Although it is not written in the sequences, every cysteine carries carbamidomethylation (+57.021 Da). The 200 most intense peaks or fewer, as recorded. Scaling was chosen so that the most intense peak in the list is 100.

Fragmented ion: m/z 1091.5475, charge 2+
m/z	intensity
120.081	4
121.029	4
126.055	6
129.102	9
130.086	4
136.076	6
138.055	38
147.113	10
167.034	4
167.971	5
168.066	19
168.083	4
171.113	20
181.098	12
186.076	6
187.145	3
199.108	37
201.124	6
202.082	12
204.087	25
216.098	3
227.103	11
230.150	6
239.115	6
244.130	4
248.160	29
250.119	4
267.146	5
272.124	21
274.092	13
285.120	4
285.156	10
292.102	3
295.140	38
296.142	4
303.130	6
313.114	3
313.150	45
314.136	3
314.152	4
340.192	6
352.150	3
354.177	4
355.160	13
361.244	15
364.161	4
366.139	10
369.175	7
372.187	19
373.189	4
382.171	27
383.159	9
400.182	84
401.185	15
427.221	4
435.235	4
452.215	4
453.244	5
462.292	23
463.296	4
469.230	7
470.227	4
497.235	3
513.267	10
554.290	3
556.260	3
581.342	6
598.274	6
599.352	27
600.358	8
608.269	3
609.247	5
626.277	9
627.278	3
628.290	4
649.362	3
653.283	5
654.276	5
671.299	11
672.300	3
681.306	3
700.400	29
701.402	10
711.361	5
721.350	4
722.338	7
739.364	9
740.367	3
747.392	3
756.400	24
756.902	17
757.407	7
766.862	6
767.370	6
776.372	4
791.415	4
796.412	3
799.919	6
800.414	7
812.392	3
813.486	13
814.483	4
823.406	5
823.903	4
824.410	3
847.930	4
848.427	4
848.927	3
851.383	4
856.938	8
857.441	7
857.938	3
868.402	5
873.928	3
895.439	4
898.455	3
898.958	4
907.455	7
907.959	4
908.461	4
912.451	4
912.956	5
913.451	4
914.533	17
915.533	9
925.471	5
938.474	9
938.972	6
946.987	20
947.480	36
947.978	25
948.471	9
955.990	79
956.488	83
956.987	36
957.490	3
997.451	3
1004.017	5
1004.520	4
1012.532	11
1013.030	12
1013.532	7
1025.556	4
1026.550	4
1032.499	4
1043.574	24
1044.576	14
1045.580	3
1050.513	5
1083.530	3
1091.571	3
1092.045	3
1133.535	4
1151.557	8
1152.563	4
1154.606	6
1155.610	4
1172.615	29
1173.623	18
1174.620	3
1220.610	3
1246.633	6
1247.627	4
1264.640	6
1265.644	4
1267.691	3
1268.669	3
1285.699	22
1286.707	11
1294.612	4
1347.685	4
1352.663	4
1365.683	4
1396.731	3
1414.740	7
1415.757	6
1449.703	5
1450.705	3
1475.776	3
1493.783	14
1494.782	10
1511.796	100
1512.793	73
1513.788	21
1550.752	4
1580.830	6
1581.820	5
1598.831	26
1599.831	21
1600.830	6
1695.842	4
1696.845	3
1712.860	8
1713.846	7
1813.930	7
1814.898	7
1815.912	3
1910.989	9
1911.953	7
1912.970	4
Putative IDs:
1. (+43.01)-DIPTNSPELEETLTHTITK	very likely
Theoretical neutral mass: 2181.0801 Da
From protein: Kininogen-1 (KNG1, P01042)
Order not shown by the fragments: none
Peak assignments: 129.102: y1-H2O | 130.086: y1-NH3 | 147.113: y1 | 171.113: internal PT-CO | 181.098: internal PT-H2O | 199.108: internal PT | 202.082: internal NS | 216.098: internal TN | 227.103: internal PE | 230.150: y2-H2O | 239.115: internal TH | 244.130: a2 | 248.160: y2 | 272.124: b2 | 285.120: internal TNS-H2O | 295.140: internal PTN-H2O | 296.142: internal PTN-H2O isotope | 303.130: internal TNS | 313.150: internal PTN | 314.136: internal SPE | 314.152: internal PTN isotope | 361.244: y3 | 369.175: b3 | 400.182: internal PTNS | 401.185: internal PTNS isotope | 427.221: internal SPEL | 452.215: b4-H2O | 453.244: internal TLTH | 462.292: y4 | 463.296: y4 isotope | 469.230: internal PELE | 470.227: b4 | 497.235: internal PTNSP | 581.342: y5-H2O | 598.274: internal PELEE | 599.352: y5 | 600.358: y5 isotope | 626.277: internal PTNSPE | 627.278: internal PTNSPE isotope | 653.283: b6-H2O | 654.276: b6-NH3 | 671.299: b6 | 672.300: b6 isotope | 700.400: y6 | 701.402: y6 isotope | 747.392: y13-H2O²⁺ | 756.400: y13²⁺ | 756.902: y13²⁺ isotope | 757.407: y13²⁺ 2nd isotope | 799.919: y14²⁺ | 800.414: y14²⁺ isotope | 813.486: y7 | 814.483: y7 isotope | 847.930: y15-H2O²⁺ | 848.427: y15-NH3²⁺ | 848.927: y15-NH3²⁺ isotope | 856.938: y15²⁺ | 857.441: y15²⁺ isotope | 857.938: y15²⁺ 2nd isotope | 898.455: y16-H2O²⁺ | 898.958: y16-NH3²⁺ | 907.455: y16²⁺ | 907.959: y16²⁺ isotope | 908.461: y16²⁺ 2nd isotope | 914.533: y8 | 915.533: y8 isotope | 946.987: y17-H2O²⁺ | 947.480: y17-NH3²⁺ | 947.978: y17-NH3²⁺ isotope | 948.471: y17-NH3²⁺ 2nd isotope | 955.990: y17²⁺ | 956.488: y17²⁺ isotope | 956.987: y17²⁺ 2nd isotope | 957.490: y17²⁺ 3rd isotope | 1004.017: y18-NH3²⁺ | 1004.520: y18-NH3²⁺ isotope | 1012.532: y18²⁺ | 1013.030: y18²⁺ isotope | 1013.532: y18²⁺ 2nd isotope | 1025.556: y9-H2O | 1043.574: y9 | 1044.576: y9 isotope | 1045.580: y9 2nd isotope | 1154.606: y10-H2O | 1155.610: y10-H2O isotope | 1172.615: y10 | 1173.623: y10 isotope | 1174.620: y10 2nd isotope | 1267.691: y11-H2O | 1268.669: y11-NH3 | 1285.699: y11 | 1286.707: y11 isotope | 1396.731: y12-H2O | 1414.740: y12 | 1493.783: y13-H2O | 1494.782: y13-H2O isotope | 1511.796: y13 | 1512.793: y13 isotope | 1513.788: y13 2nd isotope | 1580.830: y14-H2O | 1598.831: y14 | 1599.831: y14 isotope | 1600.830: y14 2nd isotope | 1695.842: y15-NH3 | 1696.845: y15-NH3 isotope | 1712.860: y15 | 1813.930: y16 | 1910.989: y17

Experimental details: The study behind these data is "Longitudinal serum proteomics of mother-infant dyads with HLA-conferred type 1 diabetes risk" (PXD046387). The sample was sourced from Homo sapiens. Sample details: material: serum; clinical group: HLA-conferred type 1 diabetes risk; time: time of delivery. Peptides were produced with trypsin as the protease. The measurements used Q Exactive HF as the mass spectrometer and HCD for fragmentation.